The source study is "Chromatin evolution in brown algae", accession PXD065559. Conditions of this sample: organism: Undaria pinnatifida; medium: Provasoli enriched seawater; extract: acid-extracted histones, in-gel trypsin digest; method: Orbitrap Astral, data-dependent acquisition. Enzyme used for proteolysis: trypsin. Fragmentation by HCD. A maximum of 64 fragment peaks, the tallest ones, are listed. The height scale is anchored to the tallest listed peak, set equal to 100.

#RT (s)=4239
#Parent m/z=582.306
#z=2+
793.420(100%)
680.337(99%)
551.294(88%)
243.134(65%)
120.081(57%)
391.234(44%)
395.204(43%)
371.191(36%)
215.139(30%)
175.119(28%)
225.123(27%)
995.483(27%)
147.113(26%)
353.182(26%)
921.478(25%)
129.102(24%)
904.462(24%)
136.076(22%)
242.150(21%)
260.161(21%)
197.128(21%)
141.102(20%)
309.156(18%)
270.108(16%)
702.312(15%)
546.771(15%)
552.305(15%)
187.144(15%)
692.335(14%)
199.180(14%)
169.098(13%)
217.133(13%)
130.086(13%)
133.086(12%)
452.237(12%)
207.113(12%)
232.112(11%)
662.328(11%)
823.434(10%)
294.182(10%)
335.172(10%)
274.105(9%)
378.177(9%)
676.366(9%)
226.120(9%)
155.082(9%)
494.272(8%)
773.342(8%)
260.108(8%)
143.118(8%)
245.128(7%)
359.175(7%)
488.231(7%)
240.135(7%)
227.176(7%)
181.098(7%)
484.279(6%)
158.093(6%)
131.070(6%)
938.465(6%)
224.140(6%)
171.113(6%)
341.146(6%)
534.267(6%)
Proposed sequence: [+27.9949]-TLQLEGVGYR
Probability correct: 0.80
Next best: T[+27.9949]LQLEGVGYR (0.05)
These differ only in where the modification sits.
Fragment annotation, assuming the first: y1+ (175.119) | y3+ (395.204) | y4+ (494.272) | y5+ (551.294) | y6+ (680.337) | y7+ (793.420) | y8+ (921.478) | b2+ (243.134) | b3+ (371.191) | b4+ (484.279) | y1-NH3+ (158.093) | y3-NH3+ (378.177) | y5-NH3+ (534.267) | y6-H2O+ (662.328) | y8-H2O++ (452.237) | b2-H2O+ (225.123) | b3-H2O+ (353.182) | a2+ (215.139) | int LQ (242.150) | imm. Y (136.076)